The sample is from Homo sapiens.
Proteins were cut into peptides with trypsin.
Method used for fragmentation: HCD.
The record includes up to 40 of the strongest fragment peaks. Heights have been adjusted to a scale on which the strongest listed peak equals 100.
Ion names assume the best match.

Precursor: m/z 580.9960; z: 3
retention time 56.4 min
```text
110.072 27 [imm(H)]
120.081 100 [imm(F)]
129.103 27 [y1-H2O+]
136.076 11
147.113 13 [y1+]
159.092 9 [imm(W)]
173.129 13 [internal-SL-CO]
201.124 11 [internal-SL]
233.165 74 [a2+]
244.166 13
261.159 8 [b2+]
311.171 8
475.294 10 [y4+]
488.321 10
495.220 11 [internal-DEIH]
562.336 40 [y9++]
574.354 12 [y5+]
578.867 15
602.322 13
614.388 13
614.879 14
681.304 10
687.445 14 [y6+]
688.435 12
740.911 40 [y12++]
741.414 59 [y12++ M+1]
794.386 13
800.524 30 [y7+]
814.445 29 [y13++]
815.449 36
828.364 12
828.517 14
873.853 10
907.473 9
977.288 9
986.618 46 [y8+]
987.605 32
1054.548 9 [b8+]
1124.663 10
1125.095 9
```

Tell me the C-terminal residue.
K (lysine).

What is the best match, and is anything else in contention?
LFDEIHWIIVQSLK
Probability: 99%

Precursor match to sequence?
Calculated m/z: 580.9943; error: +2.9 ppm.

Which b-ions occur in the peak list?
b2 and b8.